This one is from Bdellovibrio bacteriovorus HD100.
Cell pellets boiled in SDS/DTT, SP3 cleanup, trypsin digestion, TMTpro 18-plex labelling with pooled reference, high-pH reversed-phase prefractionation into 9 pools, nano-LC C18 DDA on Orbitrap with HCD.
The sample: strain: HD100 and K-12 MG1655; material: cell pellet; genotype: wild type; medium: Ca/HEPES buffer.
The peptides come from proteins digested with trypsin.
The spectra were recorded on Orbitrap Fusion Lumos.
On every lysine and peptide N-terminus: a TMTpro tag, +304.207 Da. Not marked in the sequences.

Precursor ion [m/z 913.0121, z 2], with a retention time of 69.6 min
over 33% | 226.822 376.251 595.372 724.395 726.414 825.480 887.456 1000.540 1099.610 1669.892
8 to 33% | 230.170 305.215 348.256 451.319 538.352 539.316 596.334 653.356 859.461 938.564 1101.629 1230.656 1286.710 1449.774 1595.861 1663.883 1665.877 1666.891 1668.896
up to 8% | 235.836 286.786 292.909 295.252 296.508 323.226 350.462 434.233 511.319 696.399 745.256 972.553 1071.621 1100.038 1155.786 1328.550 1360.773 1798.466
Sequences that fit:
1. AYGGAYIVMGSK - 0.99
Calculated mass: 1824.0101 Da | Matched intensity: 67% | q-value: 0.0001 | Protein match: Propionyl-CoA carboxylase beta chain (pccB, Q6MGR4) | Residues: 409-420 | Measured neutral mass: 1824.010 Da
Assignments: {"cleaved tag": 305.22, "a1": 348.26, "b1": 376.25, "y1": 451.32, "a2": 511.32, "y2": 538.35, "b2": 539.32, "y3": 595.37, "b3": 596.33, "b4": 653.36, "a5": 696.40, "b5": 724.40, "y4": 726.41, "y5": 825.48, "a6": 859.46, "b6": 887.46, "y6": 938.56, "a7": 972.55, "b7": 1000.54, "a8": 1071.62, "b8": 1099.61, "y7": 1101.63, "b9": 1230.66, "y10": 1286.71, "y11": 1449.77}